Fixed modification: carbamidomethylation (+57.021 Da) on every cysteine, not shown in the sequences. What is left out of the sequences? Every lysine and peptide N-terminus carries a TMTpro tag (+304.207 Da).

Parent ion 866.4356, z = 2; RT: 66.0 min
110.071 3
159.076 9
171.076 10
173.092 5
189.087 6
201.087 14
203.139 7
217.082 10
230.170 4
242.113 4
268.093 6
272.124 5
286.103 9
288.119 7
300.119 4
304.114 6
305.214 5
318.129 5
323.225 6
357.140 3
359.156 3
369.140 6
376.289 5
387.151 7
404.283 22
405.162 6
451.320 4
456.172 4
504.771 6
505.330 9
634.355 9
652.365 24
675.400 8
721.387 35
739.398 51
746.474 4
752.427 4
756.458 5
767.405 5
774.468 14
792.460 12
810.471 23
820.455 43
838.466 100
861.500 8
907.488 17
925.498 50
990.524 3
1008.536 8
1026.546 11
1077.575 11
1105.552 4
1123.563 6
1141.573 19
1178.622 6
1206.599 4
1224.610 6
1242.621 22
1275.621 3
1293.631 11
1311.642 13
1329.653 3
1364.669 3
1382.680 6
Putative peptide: VTM(ox)SVSTDTSAEAL (firm)
Mods: oxidation on M3
Molecular formula: C65[13C]7H123N15[15N]2O29S
Monoisotopic mass: 1730.8569 Da
Mass error: -0.1 ppm
Intensity explained: 85%
Bonds covered: 11 of 13
Taxon: Rattus norvegicus
Precursor neutral mass: 1730.857 Da
Ion assignments: 159.08 internal-SA, 171.08 internal-ST-H2O, 173.09 internal-AE-CO, 189.09 internal-ST, 201.09 internal-AE, 203.14 y(2)+, 217.08 internal-TD, 272.12 internal-AEA, 286.10 internal-STD-H2O, 288.12 internal-SAE, 300.12 internal-TDT-H2O, 304.11 internal-STD, 305.21 intact tag, 318.13 internal-TDT, 359.16 internal-SAEA, 376.29 a(1)+, 404.28 b(1)+, 405.16 internal-STDT, 505.33 b(2)+, 634.36 b(3)-H2O+, 652.37 b(3)+, 675.40 b(4)-CH4SO+, 721.39 b(4)-H2O+, 739.40 b(4)+, 774.47 b(5)-CH4SO+, 810.47 a(5)+, 820.46 b(5)-H2O+, 838.47 b(5)+, 861.50 b(6)-CH4SO+, 907.49 b(6)-H2O+, 925.50 b(6)+, 1008.54 b(7)-H2O+, 1026.55 b(7)+, 1077.58 b(8)-CH4SO+, 1123.56 b(8)-H2O+, 1141.57 b(8)+, 1178.62 b(9)-CH4SO+, 1224.61 b(9)-H2O+, 1242.62 b(9)+, 1311.64 b(10)-H2O+, 1329.65 b(10)+, 1382.68 b(11)-H2O+

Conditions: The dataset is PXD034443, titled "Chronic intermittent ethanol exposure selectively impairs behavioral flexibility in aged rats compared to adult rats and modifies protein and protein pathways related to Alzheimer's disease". Material from Rattus norvegicus was analysed. Conditions of this sample: material: hippocampus; time: aged (70 weeks old at start); tmt mix: ethanol gavage and water gavage rats; fraction: 14. Digestion protease: trypsin. Measured on Q Exactive HF.